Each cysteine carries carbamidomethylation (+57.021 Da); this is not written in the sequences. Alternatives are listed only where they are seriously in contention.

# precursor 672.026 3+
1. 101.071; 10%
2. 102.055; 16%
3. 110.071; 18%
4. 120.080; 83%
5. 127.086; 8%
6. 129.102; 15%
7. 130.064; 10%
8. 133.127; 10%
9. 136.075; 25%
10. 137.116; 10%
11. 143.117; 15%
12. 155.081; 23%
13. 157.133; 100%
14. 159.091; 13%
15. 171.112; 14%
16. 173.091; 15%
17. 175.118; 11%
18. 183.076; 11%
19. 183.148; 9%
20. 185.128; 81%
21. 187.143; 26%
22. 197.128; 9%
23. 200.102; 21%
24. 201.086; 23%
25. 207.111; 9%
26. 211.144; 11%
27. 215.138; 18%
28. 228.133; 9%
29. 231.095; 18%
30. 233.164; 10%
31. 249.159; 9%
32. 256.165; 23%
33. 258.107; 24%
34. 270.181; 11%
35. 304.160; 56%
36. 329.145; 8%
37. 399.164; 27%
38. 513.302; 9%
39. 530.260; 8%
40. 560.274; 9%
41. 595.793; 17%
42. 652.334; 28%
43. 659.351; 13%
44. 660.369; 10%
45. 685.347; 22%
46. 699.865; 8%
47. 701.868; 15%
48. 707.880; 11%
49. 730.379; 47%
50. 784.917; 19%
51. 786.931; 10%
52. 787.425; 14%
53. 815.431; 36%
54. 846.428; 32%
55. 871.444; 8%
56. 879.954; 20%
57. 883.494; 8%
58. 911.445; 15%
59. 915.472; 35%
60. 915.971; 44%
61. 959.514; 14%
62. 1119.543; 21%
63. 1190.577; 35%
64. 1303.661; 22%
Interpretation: ALAEGLGVIACIGEKLDER
Reliability: 99%
Chemical formula: C86H148N24O29S | Calculated monoisotopic mass: 2013.0565 Da | Bond coverage: 13 of 18 | Measured neutral mass: 2013.056 Da
Fragment ions: {"y1": 175.118, "y2": 304.160, "y5": 660.369, "y7": 846.428, "y8": 959.514, "y9": 1119.543, "y9^2": 560.274, "y10": 1190.577, "y10^2": 595.793, "y11": 1303.661, "y11^2": 652.334, "y12^2": 701.868, "y13^2": 730.379, "y15^2": 815.431, "y16^2": 879.954, "y17^2": 915.472, "b2": 185.128, "b3": 256.165, "y16-NH3^2": 871.444, "a2": 157.133, "int GL-CO": 143.117, "int GL": 171.112, "int AE-CO": 173.091, "int AE-H2O": 183.076, "int AE": 201.086, "int GLG": 228.133, "int AEG": 258.107, "int LGV": 270.181, "E immonium": 102.055, "y17^2 isotope": 915.971}

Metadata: The material is from Homo sapiens. Sample conditions: extract: whole proteome; method: triplex SILAC (light/medium/heavy), basic reversed-phase fractionation, Q Exactive; silac mix: light lenalidomide 1 uM, medium lenalidomide 10 uM, heavy DMSO; fraction: 18. Method used for fragmentation: HCD.